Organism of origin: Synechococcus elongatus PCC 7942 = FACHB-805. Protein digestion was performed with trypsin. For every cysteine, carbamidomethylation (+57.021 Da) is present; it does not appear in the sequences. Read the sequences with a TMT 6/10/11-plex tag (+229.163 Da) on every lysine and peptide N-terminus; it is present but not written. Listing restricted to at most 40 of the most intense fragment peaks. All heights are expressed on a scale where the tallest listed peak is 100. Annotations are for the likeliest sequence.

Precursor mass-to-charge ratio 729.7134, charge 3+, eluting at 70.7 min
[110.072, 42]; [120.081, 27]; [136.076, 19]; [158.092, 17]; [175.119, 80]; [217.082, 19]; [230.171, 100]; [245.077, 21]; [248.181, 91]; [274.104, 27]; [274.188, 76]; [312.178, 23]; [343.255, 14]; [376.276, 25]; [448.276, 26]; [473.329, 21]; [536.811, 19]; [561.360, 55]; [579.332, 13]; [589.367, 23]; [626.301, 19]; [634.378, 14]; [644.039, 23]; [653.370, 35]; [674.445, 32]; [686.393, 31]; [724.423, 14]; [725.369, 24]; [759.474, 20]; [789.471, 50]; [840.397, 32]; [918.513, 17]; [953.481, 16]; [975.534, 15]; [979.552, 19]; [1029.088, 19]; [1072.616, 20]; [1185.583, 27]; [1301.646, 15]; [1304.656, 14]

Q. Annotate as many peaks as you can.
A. 110.072 imm H; 120.081 imm F; 158.092 y1-17; 175.119 y1; 230.171 intact tag; 312.178 y2; 448.276 b2; 561.360 b3; 626.301 y5; 674.445 b4; 725.369 y6; 789.471 b5; 840.397 y7; 918.513 b6; 953.481 y8; 975.534 b7

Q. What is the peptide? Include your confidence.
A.
  FAILDEGTSALDVANEHR (0.99)

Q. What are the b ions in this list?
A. b2, b3, b4, b5, b6 and b7.